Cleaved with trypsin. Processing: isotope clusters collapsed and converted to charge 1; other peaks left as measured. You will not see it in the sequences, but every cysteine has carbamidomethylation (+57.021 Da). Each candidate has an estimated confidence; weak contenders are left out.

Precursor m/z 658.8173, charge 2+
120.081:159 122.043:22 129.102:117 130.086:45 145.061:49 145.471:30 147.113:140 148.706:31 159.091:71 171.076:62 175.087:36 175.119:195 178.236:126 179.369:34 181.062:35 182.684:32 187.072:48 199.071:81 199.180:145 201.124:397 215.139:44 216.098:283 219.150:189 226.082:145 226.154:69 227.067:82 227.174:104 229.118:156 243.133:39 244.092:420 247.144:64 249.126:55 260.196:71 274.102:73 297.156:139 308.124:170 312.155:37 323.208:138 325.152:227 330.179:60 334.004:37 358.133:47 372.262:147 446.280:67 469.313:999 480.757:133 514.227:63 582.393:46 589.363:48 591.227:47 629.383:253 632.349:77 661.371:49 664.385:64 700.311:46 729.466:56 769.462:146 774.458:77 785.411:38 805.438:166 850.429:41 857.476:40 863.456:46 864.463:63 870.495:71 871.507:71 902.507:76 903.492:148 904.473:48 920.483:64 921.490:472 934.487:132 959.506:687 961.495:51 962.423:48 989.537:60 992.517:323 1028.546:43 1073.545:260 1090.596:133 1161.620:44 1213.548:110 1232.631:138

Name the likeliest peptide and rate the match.
NENPTEWWIK
Estimated confidence: confident

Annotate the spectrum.
y1 (147.113), y2 (260.196), y3 (446.280), y4 (632.349), y7 (959.506), y8 (1073.545), b2 (244.092), b3 (358.133), y1-H2O (129.102), y1-NH3 (130.086), b2-H2O (226.082), b2-NH3 (227.067), a2 (216.098), int PTEW (514.227), int PTEWW (700.311), Imm-W (159.091)

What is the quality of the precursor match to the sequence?
The error is +0.3 ppm, given a calculated m/z of 658.8171.

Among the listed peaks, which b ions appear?
b2 and b3.